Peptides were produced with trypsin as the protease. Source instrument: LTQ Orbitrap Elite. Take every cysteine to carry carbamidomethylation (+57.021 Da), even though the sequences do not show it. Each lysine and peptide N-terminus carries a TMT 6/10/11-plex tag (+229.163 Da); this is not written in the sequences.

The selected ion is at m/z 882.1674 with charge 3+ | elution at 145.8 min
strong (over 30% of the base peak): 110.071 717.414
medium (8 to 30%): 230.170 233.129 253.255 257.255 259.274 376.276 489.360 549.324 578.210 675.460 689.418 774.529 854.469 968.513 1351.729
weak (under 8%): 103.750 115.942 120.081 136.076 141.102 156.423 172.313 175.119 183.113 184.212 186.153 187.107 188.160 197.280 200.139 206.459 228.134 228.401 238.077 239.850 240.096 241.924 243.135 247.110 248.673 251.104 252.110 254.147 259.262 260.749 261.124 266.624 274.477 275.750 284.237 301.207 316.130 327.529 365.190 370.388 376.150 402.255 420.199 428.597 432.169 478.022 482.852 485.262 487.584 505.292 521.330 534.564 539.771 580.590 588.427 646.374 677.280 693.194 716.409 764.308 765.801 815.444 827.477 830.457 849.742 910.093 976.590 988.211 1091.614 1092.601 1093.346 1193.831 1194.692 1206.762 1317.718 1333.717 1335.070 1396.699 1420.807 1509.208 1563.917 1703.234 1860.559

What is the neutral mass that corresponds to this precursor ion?
2643.480 Da, calculated as (m/z − 1.00728) × 3.

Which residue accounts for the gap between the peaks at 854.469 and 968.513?
The gap amounts to 114.044; the matching residue is asparagine (N) at residue mass 114.043.

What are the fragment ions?
110.071: immonium H
120.081: immonium F
136.076: immonium Y
187.107: internal-VS
200.139: internal-NI-CO
228.134: internal-NI
230.170: whole tag
233.129: internal-PY-CO
252.110: internal-HN
261.124: internal-PY
301.207: b(1)
365.190: internal-HNI
376.150: internal-PYD
376.276: y(1)
402.255: b(2)
420.199: internal-PAHN
489.360: y(2)
521.330: a(3)
549.324: b(3)
578.210: internal-PYDSD
588.427: y(3)
646.374: b(4)
675.460: y(4)
677.280: internal-PYDSDV
689.418: a(5)
717.414: b(5)
774.529: y(5)
854.469: b(6)
968.513: b(7)
976.590: y(7)
1091.614: y(8)
1194.692: b(9)
1333.717: y(10)-H2O
1351.729: y(10)

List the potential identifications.
ATFPAHNIIVPYDSDVSVLK
Match probability: 0.99

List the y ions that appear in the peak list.
y1, y2, y3, y4, y5, y7, y8 and y10.

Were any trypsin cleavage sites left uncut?
Missed sites: 0.

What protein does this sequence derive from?
Uncharacterized protein (MGAL_10B035537, A0A8B6EWN8), residues 293 to 312.

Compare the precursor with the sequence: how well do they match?
The calculated value is m/z 882.1632, and the resulting error is +4.8 ppm.